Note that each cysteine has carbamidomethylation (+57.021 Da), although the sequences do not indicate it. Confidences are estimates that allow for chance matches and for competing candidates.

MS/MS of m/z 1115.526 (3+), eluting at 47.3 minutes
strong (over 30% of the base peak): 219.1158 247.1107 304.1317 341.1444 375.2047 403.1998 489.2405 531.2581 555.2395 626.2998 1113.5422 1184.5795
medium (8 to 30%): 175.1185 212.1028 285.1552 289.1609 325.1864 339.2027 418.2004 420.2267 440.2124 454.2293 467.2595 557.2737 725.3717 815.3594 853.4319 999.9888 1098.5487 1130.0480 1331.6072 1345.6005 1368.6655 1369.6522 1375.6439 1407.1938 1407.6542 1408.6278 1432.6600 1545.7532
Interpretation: M(ox)VGVQPVEDDPYPNELITM(ox)APYQVHAENR - 99%
Modified residues: oxidation on M1 and oxidation on M19
Molecular formula: C145H222N38O49S2
Calculated mass: 3343.5489 Da
Bond coverage: 18 of 28
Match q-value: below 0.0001
Measured neutral mass: 3343.556 Da
Residues whose order the peaks leave open: M1-V2, P6-D10, P11-Y12, P13-L16, P21-Y22
Assignments: [(175.1185, "y1+"), (212.1028, "PN internal"), (219.1158, "a2+"), (247.1107, "b2+"), (285.1552, "GVQ internal"), (289.1609, "y2+"), (304.1317, "b3+"), (325.1864, "VQP internal"), (339.2027, "b4-CH4SO+"), (341.1444, "PNE internal"), (375.2047, "a4+"), (403.1998, "b4+"), (418.2004, "y3+"), (454.2293, "QPVE internal"), (467.2595, "b5-CH4SO+"), (489.2405, "y4+"), (531.2581, "b5+"), (557.2737, "y9++"), (626.2998, "y5+"), (725.3717, "y6+"), (853.4319, "y7+"), (999.9888, "y17++"), (1113.5422, "y9+"), (1130.0480, "y19++"), (1184.5795, "y10+"), (1331.6072, "y11+"), (1368.6655, "y12-CH4SO+"), (1407.6542, "y24++"), (1432.6600, "y12+"), (1545.7532, "y13+")]

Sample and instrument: Digestion enzyme: trypsin. Spectra were acquired by HCD fragmentation; the instrument was Q Exactive.